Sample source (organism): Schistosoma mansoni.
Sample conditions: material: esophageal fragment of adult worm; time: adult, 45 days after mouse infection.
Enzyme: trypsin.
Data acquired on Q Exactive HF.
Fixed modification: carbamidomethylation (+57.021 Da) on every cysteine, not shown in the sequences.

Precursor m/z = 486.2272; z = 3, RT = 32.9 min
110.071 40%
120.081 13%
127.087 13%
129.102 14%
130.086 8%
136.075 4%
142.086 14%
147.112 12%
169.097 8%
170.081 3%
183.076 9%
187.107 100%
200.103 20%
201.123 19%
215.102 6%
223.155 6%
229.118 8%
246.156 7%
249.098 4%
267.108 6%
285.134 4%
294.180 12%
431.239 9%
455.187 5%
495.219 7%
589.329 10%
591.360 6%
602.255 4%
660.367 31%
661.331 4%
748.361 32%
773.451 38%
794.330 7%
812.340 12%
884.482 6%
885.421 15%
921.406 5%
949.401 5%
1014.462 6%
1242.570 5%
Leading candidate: DVDLEHSTEHFK
Assignment confidence: firm
Other possibilities: -
Error: -2.2 ppm | Cleavages seen: 8 of 11 | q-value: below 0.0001 | Precursor neutral mass: 1455.660 Da | Order not fixed by the main ion series: D1-V2, D3-L4, T8-E9
Labelled peaks:
110.071: H immonium
120.081: F immonium
129.102: y1-H2O
130.086: y1-NH3
147.112: y1
187.107: a2
201.123: int(DL-CO)
215.102: b2
229.118: int(DL)
249.098: int(EH-H2O)
267.108: int(EH)
285.134: int(HF)
294.180: y2
431.239: y3
455.187: int(EHST)
495.219: int(DLEH)
661.331: y5
748.361: y6
885.421: y7
1014.462: y8
1242.570: y10